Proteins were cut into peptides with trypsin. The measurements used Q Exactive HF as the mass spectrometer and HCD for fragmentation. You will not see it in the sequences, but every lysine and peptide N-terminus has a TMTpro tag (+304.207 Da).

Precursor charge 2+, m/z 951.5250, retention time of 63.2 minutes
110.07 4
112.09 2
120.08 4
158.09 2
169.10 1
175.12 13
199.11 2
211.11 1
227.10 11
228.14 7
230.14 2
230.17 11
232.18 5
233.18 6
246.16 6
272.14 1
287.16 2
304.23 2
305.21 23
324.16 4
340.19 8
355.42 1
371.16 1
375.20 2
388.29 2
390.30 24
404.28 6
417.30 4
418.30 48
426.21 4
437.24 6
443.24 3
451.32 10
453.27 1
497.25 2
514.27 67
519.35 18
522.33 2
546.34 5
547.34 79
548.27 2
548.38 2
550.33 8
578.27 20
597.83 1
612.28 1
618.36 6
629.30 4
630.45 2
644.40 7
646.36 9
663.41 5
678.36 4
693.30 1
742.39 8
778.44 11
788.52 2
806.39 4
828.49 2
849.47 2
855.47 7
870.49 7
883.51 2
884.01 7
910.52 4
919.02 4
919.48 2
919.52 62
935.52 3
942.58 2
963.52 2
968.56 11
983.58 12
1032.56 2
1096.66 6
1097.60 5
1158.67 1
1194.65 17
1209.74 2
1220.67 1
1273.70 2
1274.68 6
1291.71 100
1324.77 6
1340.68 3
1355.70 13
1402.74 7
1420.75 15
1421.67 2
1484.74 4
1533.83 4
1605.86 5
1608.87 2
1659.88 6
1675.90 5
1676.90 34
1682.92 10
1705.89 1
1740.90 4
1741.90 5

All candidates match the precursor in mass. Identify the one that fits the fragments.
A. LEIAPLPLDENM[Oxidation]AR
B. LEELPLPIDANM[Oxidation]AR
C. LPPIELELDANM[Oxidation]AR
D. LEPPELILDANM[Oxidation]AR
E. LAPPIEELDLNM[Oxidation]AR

LEPPELILDANM[Oxidation]AR (D).

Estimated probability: 0.99
Fragment ions: [(175.12, "y1"), (246.16, "y2"), (578.27, "y5"), (693.30, "y6"), (806.39, "y7"), (919.48, "y8"), (1032.56, "y9"), (1355.70, "y12"), (678.36, "y12²⁺"), (1484.74, "y13"), (418.30, "b1"), (547.34, "b2"), (644.40, "b3"), (870.49, "b5"), (983.58, "b6"), (1096.66, "b7"), (1209.74, "b8"), (1324.77, "b9"), (158.09, "y1-NH3"), (443.24, "y4-CH4SO"), (514.27, "y5-CH4SO"), (629.30, "y6-CH4SO"), (742.39, "y7-CH4SO"), (855.47, "y8-CH4SO"), (968.56, "y9-CH4SO"), (1097.60, "y10-CH4SO"), (1194.65, "y11-CH4SO"), (1291.71, "y12-CH4SO"), (646.36, "y12-CH4SO²⁺"), (1420.75, "y13-CH4SO"), (390.30, "a1"), (519.35, "a2"), (919.52, "p-CH4SO²⁺"), (324.16, "EPP internal"), (340.19, "PEL internal"), (437.24, "PPEL internal"), (453.27, "PELI internal"), (550.33, "PPELI internal"), (663.41, "PPELIL internal"), (112.09, "imm. R-NH3"), (305.21, "cleaved tag")]